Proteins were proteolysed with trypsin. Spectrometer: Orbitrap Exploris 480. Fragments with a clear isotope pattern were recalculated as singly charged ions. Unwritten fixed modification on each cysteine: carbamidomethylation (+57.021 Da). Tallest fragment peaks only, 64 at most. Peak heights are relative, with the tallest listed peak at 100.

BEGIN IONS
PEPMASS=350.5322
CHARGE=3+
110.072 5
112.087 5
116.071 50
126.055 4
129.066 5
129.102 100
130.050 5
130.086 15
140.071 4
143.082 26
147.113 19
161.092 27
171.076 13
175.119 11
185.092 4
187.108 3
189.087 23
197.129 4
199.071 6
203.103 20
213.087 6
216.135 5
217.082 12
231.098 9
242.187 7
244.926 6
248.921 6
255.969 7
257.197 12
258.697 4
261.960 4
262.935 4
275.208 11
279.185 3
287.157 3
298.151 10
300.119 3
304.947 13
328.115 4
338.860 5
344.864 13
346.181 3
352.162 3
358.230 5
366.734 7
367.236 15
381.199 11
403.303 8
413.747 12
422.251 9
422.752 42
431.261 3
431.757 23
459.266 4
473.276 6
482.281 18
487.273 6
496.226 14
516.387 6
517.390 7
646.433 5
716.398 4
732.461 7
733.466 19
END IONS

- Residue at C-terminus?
  Residue: lysine (K).

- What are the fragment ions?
  y1 +K at 147.113 | y2 +K at 275.208 | y3 +K at 403.303 | y4 +L at 516.387 | y4²⁺ at 258.697 | y6 +SE at 732.461 | y6²⁺ at 366.734 | y7²⁺ +E at 431.261 | b2 +ST at 189.087 | y1-H2O at 129.102 | y1-NH3 at 130.086 | y2-H2O at 257.197 | y7-H2O²⁺ at 422.251 | b2-H2O at 171.076 | b3-H2O at 300.119 | a2 at 161.092

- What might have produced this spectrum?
  STESELKKK [0.99]

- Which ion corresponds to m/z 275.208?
  Assignment for m/z 275.208: y2, i.e. the last 2 residues (KK), charge 1+.

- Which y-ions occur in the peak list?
  y1, y2, y3, y4, y6 and y7.

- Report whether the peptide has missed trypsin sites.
  Total missed: 2 (after K7 and K8).

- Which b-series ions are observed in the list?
  b2.